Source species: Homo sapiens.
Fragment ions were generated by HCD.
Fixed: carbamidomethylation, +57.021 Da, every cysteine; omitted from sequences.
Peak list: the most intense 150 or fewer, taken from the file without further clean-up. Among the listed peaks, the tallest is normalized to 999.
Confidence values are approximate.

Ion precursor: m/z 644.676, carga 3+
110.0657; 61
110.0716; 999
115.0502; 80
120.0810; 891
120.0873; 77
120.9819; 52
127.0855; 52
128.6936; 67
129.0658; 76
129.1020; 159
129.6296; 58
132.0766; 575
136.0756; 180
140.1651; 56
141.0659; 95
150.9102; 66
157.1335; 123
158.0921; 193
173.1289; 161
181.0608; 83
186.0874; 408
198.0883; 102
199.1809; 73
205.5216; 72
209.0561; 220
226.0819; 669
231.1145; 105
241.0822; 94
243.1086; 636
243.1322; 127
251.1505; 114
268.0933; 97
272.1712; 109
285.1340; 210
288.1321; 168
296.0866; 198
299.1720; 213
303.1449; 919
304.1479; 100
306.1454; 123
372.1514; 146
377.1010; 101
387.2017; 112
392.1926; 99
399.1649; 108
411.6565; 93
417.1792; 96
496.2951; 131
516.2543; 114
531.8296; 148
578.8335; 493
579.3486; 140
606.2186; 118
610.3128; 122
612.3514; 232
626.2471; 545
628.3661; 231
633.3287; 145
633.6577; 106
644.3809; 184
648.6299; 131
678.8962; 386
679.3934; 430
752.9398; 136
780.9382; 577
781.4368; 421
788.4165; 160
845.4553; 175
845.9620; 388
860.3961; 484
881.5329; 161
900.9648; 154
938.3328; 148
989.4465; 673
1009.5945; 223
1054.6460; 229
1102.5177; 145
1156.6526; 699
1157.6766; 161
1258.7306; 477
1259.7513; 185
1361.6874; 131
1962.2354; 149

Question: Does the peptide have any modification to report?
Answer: Modifications to report: none.

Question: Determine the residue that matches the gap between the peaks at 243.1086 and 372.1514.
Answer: The observed gap, 129.0428, agrees with the residue mass of glutamate (E), 129.0426.

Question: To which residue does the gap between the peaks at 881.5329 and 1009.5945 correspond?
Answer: Taking the difference yields 128.0616, in agreement with glutamine (Q), residue mass 128.0586.

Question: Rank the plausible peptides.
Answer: NQEGFTVFQIRPVIHF, 0.99

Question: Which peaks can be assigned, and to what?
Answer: 110.0716 (imm(H)) | 303.1449 (y2) | 120.0810 (imm(F)) | 1156.6526 (y9) | 226.0819 (b2-NH3) | 243.1086 (b2) | 780.9382 (y13 2+) | 578.8335 (y9 2+) | 679.3934 (y11 2+ M+1) | 781.4368 (y13 2+ M+1) | 678.8962 (y11 2+) | 612.3514 (y5) | 628.3661 (y10 2+) | 1009.5945 (y8) | 285.1340 (y2-H2O) | 845.4553 (y14 2+) | 288.1321 (int. GFT-H2O) | 881.5329 (y7) | 900.9648 (y15-NH3 2+) | 372.1514 (b3) | 306.1454 (int. GFT) | 251.1505 (int. IH) | 304.1479 (y2 M+1)

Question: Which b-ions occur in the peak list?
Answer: b2 and b3.